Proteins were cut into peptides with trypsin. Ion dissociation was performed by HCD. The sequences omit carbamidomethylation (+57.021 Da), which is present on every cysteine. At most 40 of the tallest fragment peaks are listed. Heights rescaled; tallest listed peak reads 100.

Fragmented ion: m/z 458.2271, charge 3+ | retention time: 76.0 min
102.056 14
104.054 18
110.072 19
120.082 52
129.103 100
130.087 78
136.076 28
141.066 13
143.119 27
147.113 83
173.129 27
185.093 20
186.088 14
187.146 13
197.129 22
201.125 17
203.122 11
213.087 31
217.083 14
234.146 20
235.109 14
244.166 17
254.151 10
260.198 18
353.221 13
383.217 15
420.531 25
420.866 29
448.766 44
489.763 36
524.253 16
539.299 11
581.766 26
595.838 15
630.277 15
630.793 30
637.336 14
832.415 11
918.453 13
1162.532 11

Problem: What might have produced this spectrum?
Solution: LPDESFRMYSK
Chance of being right: 0.99

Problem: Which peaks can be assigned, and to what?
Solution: 147.113: y1, 234.146: y2, 918.453: y7, 524.253: y8^2+, 1162.532: y9, 581.766: y9^2+, 420.531: y10^3+, 129.103: y1-H2O, 130.087: y1-NH3, 102.056: Imm-E, 104.054: Imm-M, 120.082: Imm-F, 136.076: Imm-Y, 420.866: y10^3+ isotope